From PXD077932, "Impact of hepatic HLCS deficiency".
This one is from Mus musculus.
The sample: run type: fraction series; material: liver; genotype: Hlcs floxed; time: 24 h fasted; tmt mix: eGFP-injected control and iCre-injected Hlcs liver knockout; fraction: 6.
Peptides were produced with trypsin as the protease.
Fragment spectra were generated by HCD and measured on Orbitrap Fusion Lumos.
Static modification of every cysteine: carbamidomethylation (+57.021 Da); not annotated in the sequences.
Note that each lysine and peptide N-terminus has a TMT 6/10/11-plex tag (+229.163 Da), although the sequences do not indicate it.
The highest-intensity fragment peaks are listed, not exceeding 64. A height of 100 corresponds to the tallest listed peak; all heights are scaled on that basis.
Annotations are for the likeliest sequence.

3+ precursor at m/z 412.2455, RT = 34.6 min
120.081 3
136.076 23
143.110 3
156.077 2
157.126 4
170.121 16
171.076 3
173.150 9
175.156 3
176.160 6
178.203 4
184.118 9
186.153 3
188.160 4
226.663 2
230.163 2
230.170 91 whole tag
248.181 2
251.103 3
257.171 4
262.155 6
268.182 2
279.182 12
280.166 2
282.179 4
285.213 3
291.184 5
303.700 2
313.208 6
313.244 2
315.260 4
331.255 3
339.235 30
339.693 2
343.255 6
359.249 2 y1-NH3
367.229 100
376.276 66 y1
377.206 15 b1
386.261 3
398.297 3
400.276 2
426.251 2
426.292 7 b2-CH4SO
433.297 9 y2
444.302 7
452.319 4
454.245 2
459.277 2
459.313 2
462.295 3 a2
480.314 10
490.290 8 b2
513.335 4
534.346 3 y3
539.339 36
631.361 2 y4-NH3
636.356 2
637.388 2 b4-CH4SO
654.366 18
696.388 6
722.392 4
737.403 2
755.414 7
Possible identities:
  M(ox)LPNTGK: 0.98
Elemental formula: C48[13C]8H97N11[15N]2O15S
Theoretical neutral mass: 1233.7157 Da
Error: -0.8 ppm
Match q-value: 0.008